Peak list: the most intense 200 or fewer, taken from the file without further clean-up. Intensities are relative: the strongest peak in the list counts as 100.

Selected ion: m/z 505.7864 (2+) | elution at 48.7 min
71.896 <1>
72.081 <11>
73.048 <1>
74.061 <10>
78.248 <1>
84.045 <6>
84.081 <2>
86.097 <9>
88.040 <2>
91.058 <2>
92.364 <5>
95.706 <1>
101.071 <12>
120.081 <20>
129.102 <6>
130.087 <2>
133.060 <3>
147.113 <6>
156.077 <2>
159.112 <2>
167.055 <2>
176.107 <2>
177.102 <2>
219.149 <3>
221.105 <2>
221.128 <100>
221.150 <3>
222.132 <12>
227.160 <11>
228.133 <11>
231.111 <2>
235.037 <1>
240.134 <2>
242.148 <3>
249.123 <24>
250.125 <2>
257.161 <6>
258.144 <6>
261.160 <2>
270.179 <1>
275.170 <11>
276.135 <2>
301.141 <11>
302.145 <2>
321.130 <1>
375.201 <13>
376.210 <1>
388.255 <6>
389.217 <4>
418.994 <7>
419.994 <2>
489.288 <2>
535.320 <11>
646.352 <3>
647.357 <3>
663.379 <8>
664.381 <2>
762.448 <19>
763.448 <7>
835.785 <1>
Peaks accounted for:
y1 +K 147.113
y2 +Q 275.170
y3 +L 388.255
y4 +F 535.320
y5 +Q 663.379
y6 +V 762.448
b2 +TF 249.123
y1-H2O 129.102
y1-NH3 130.087
y2-H2O 257.161
y2-NH3 258.144
y5-NH3 646.352
b2-H2O 231.111
a1 74.061
a2 221.128
VQ internal 228.133
LQ internal 242.148
FL internal 261.160
QF internal 276.135
FVQ internal 375.201
QFL internal 389.217
Imm-V 72.081
Imm-Q-NH3 84.045
Imm-K-NH3 84.081
Imm-L/I 86.097
Imm-Q 101.071
Imm-F 120.081
a2+i 222.132
b2+i 250.125
y5+i 664.381
y6+i 763.448
Call: TFVQFLQK, 99%
PTMs: none
Chemical formula: C49H75N11O12
Precursor error: -1.4 ppm
Intensity explained: 81%
Observed mass: 1009.558 Da

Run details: Organism: Bombyx mori. Proteomic analysis of three desiccated silkworm cocoons from a Bronze Age archaeological site in southern Central Asia, to identify their species. Ancient cocoon peptides were compared with modern reference cocoons of domesticated Bombyx mori and wild Bombyx mandarina, using silk protein databases. Sample conditions: material: ancient cocoon; setting: archaeological, Bronze Age (about 2000 BCE). Proteolysis: trypsin. Instrument: Q Exactive (fragmentation by HCD).